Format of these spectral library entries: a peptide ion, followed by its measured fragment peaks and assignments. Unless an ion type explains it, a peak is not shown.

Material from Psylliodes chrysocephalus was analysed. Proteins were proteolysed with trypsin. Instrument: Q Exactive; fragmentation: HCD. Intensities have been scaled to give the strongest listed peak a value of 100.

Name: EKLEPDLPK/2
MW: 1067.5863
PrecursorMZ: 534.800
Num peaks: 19
84.081 27 immonium K-NH3
86.097 92 immonium L/I
129.102 100 y1-H2O
130.086 10 y1-NH3
147.113 27 y1
226.154 11 y2-H2O
240.134 71 b2-H2O
244.165 65 y2
353.217 18 b3-H2O
357.250 16 y3
371.230 16 b3
470.278 9 y8++
482.263 17 b4-H2O
525.796 49 precursor-H2O++
569.330 62 y5
680.367 12 y6-H2O
694.332 9 b6-H2O
698.375 18 y6
811.459 43 y7
ID confidence: high

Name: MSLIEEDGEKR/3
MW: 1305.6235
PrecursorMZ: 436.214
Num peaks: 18
104.053 100 immonium M
173.128 62 internal SL-CO
175.119 78 y1
191.084 41 a2
201.123 61 internal SL
215.140 18 internal IE-CO
219.080 28 b2
243.134 23 internal IE
303.213 22 y2
422.694 32 y7-H2O++
431.699 34 y7++
488.240 59 y8++
489.279 26 y4
588.298 36 y10++
604.301 32 y5
733.348 47 y6
862.391 81 y7
975.476 31 y8
ID confidence: high

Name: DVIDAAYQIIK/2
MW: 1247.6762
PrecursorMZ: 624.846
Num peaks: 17
101.071 9 immonium Q
129.102 15 y1-H2O
130.086 9 y1-NH3
136.076 38 immonium Y
147.113 25 y1
187.108 100 a2
201.124 12 internal ID-CO
215.103 61 b2
229.118 18 internal ID
235.107 20 internal AY
260.195 8 y2
292.129 10 internal YQ
664.401 13 y5
735.441 17 y6
806.479 29 y7
921.504 46 y8
1034.586 20 y9
ID confidence: high